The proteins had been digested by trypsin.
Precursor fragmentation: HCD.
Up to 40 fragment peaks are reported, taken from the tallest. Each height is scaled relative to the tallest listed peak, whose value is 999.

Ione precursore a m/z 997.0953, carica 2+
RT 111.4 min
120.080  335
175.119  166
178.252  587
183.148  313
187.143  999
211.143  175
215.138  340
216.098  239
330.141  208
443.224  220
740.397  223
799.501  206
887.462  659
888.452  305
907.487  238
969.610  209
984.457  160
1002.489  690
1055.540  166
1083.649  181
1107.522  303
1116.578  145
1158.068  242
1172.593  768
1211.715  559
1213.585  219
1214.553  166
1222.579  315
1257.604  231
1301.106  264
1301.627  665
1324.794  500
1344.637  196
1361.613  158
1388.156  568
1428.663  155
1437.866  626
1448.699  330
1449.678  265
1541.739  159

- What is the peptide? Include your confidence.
  NTNLILIQNGLGVLELLR (secure)

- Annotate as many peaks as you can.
  175.119 [y1+], 216.098 [b2+], 330.141 [b3+], 443.224 [b4+], 799.501 [y7+], 969.610 [y9+], 1083.649 [y10+], 1211.715 [y11+], 1324.794 [y12+], 1437.866 [y13+]

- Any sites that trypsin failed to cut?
  Missed cleavages: none.

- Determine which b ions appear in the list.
  b2, b3 and b4.

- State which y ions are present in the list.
  y1, y7, y9, y10, y11, y12 and y13.

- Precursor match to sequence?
  With a calculated m/z of 997.0939, the error comes to +1.4 ppm.